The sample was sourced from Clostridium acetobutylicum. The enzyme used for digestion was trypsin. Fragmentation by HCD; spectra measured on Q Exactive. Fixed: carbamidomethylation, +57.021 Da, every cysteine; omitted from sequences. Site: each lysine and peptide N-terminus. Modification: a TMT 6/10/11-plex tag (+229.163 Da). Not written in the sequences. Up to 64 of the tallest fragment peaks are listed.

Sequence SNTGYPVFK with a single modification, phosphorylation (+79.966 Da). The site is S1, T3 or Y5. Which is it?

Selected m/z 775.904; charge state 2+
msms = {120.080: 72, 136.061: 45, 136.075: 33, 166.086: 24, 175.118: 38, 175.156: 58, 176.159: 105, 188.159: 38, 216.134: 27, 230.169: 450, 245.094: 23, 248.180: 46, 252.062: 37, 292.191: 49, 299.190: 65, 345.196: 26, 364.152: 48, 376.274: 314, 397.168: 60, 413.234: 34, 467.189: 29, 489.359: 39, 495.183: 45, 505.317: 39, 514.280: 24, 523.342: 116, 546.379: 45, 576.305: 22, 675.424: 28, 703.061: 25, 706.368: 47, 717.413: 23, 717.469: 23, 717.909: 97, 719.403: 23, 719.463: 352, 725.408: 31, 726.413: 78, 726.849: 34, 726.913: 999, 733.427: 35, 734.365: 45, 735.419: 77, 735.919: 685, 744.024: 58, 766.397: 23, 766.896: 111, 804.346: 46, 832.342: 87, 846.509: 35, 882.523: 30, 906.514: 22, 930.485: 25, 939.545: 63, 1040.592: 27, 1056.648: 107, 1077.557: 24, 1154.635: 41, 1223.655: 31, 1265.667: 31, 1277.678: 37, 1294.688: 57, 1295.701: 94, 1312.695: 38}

Judged by b1 at 397.168, y7 at 1040.592 and y8 at 1154.635, the fit is to S1 and not to T3. S1, not Y5, is consistent with b1 at 397.168, y6 at 939.545 and y8 at 1154.635. The residue carrying it is S1: S(ph)NTGYPVFK.

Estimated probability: 99%
Ion assignments: immonium F 120.080, immonium Y 136.075, cleaved tag 230.169, y1 376.274, b1 397.168, b2-98 413.234, b3-98 514.280, y2 523.342, y4 719.463, parent-98^2+ 726.913, b5-98 734.365, parent-18^2+ 766.896, a5 804.346, b5 832.342, y5 882.523, b7-98 930.485, y6 939.545, y7 1040.592, b8-98 1077.557, y8 1154.635